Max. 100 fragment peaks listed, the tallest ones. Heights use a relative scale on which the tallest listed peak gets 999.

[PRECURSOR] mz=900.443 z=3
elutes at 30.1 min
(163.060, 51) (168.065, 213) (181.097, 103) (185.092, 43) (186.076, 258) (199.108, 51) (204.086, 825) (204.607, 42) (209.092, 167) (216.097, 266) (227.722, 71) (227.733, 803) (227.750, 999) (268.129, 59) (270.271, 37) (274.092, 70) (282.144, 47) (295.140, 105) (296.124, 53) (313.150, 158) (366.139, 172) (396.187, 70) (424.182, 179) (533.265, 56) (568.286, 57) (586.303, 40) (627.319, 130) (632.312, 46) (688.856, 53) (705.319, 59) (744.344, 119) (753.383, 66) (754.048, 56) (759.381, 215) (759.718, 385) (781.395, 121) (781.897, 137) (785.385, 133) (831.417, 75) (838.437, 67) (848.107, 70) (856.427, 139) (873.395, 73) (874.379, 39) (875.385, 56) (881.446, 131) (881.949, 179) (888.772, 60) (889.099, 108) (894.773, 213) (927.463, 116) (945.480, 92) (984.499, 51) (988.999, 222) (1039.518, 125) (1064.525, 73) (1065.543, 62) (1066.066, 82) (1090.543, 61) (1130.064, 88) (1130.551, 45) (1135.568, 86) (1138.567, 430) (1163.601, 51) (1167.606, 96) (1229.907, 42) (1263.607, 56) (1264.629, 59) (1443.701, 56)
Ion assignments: 627.319 is y6; 785.385 is y8 +SA; 856.427 is y9 +A; 927.463 is y10 +A; 1064.525 is y11 +H; 1135.568 is y12 +A; 568.286 is y12 2+; 1263.607 is y13 +Q; 632.312 is y13 2+; 688.856 is y14 2+ +L; 781.395 is y16 2+ +GQ; 881.446 is y18 2+ +SL; 945.480 is y19 2+ +Q; 988.999 is y20 2+ +S; 1039.518 is y21 2+ +T; 1138.567 is y23 2+ +PT; 209.092 is b2 +[Gln->pyro-Glu]-QP; 296.124 is b3 +S; 424.182 is b4 +Q; 1130.064 is y23-NH3 2+; 705.319 is b7-H2O; 181.097 is a2; 268.129 is a3; 396.187 is a4; 894.773 is p-NH3 3+; 295.140 is internal PSQ-H2O; 313.150 is internal PSQ; 781.897 is y16 2+ 13C; 881.949 is y18 2+ 13C
Putative peptide: [Gln->pyro-Glu]-QPSQPTTSQSLGQLQAHAASAPGSNPR - 0.99
PTMs: cyclisation to pyroglutamate on the N-terminus; Formula: C112H179N37O41; Calculated mass: 2698.3059 Da; Intensity explained: 37%; Bonds covered: 16 of 26; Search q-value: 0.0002; Measured neutral mass: 2698.307 Da; Stretches of unproven order: Q1-P2, P5-T6, S10-L11, G12-Q13, S20-A21, P22-R27

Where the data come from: enzyme=trypsin. Fragmentation = HCD.